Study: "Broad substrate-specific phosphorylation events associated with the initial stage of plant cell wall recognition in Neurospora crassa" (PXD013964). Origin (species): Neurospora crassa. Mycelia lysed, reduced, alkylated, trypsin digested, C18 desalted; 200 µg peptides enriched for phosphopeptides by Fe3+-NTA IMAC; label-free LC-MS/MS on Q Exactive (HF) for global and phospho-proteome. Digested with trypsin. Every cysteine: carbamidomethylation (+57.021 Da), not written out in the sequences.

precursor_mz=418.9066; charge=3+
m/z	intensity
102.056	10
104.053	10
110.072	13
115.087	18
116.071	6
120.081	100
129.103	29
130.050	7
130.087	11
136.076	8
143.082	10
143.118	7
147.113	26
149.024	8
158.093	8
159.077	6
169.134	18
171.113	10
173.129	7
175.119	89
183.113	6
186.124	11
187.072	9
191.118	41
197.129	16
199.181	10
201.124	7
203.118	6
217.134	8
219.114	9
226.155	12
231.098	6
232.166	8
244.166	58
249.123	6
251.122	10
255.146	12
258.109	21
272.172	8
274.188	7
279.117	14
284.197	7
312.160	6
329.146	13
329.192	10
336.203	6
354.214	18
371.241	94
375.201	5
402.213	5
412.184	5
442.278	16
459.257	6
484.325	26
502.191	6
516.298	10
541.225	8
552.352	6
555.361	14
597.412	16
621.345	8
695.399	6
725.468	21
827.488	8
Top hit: AADAVTEIIPVR, 99%
Molecular formula: C55H95N15O18
Theoretical neutral mass: 1253.6980 Da
Error: +0.0 ppm
Intensity explained: 34%
Backbone bonds with an ion: 8 of 11
Protein match: Sulfite reductase [NADPH] subunit beta (cys-4, Q7S8U6)
Species: Neurospora crassa
Order not shown by the fragments: V5-E7
Fragment ions:
| m/z | ion |
|---|---|
| 175.119 | y1 |
| 274.188 | y2 |
| 371.241 | y3 |
| 186.124 | y3++ |
| 484.325 | y4 |
| 597.412 | y5 |
| 143.082 | b2 |
| 258.109 | b3 |
| 329.146 | b4 |
| 158.093 | y1-NH3 |
| 354.214 | y3-NH3 |
| 115.087 | a2 |
| 102.056 | immonium E |